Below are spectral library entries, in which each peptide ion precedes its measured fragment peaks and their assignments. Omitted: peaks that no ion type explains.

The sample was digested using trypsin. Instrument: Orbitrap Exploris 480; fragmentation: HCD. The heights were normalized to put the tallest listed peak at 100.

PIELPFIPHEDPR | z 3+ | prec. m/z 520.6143
102.055 = 5 = Imm-E
110.072 = 5 = Imm-H
120.081 = 23 = Imm-F
158.093 = 2 = y1-NH3
175.120 = 13 = y1
183.150 = 43 = a2
207.125 = 1 = int(PH-CO)
211.145 = 16 = b2
215.140 = 8 = int(IE-CO)
217.134 = 6 = int(PF-CO)
235.120 = 8 = int(PH)
243.135 = 9 = int(IE)
245.129 = 14 = int(PF)
254.162 = 2 = y2-H2O
255.146 = 4 = y2-NH3
272.173 = 100 = y2
322.177 = 2 = b3-H2O
340.188 = 19 = b3
356.220 = 2 = int(IEL)
358.214 = 6 = int(LPF)
375.681 = 2 = y6^2
382.137 = 5 = int(HED)
425.277 = 3 = a4
453.272 = 10 = b4
471.298 = 1 = int(LPFI)
479.190 = 29 = int(PHED)
487.256 = 2 = int(ELPF)
550.327 = 2 = b5
554.285 = 2 = y9^2
653.301 = 2 = y5
669.400 = 2 = a6
697.395 = 5 = b6
750.356 = 33 = y6
863.441 = 2 = y7
1010.512 = 2 = y8
1107.562 = 6 = y9
P(correct): 0.99

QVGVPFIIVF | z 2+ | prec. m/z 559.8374
101.071 = 6 = a1
120.081 = 97 = Imm-F
166.087 = 58 = y1
200.140 = 12 = a2
228.135 = 11 = b2
265.155 = 58 = y2
285.157 = 18 = b3
356.231 = 11 = a4
358.214 = 55 = int(PFI)
366.215 = 17 = b4-H2O
367.199 = 15 = b4-NH3
384.225 = 51 = b4
401.220 = 7 = int(GVPF)
471.298 = 24 = int(PFII)
610.338 = 17 = b6-H2O
611.317 = 11 = b6-NH3
628.348 = 65 = b6
713.436 = 15 = a7
723.421 = 26 = b7-H2O
724.407 = 7 = b7-NH3
741.432 = 100 = b7
836.505 = 10 = b8-H2O
854.516 = 18 = b8
P(correct): 0.99

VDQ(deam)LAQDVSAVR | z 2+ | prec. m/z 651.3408
101.071 = 3 = Imm-Q
143.118 = 3 = int(AV-CO)
157.134 = 2 = int(LA-CO)
171.113 = 1 = int(AV)
175.119 = 12 = y1
185.129 = 3 = int(LA)
187.108 = 14 = a2
200.103 = 3 = int(AQ)
215.103 = 47 = b2
215.140 = 7 = int(Q(deam)L-CO)
217.082 = 2 = int(DQ(deam)-CO)
243.135 = 6 = int(Q(deam)L)
244.094 = 1 = int(QD)
245.077 = 19 = int(DQ(deam))
257.161 = 1 = y2-NH3
274.188 = 3 = y2
313.188 = 2 = int(LAQ)
314.172 = 1 = int(Q(deam)LA)
315.131 = 2 = int(AQD)
316.151 = 5 = a3
326.136 = 3 = b3-H2O
344.146 = 48 = b3
345.225 = 4 = y3
358.162 = 14 = int(DQ(deam)L)
378.704 = 2 = y7-H2O^2
387.709 = 1 = y7^2
415.231 = 1 = y4-NH3
429.199 = 8 = int(DQ(deam)LA)
429.235 = 4 = a4
432.258 = 17 = y4
439.219 = 2 = b4-H2O
457.230 = 7 = b4
500.273 = 2 = a5
528.268 = 2 = b5
531.326 = 23 = y5
646.354 = 36 = y6
756.402 = 3 = y7-H2O
757.385 = 7 = y7-NH3
771.354 = 1 = b7
774.413 = 61 = y7
827.440 = 1 = y8-H2O
828.423 = 7 = y8-NH3
845.450 = 100 = y8
941.508 = 2 = y9-NH3
958.534 = 28 = y9
1069.567 = 3 = y10-H2O
1087.578 = 14 = y10
1202.605 = 13 = y11
P(correct): 0.99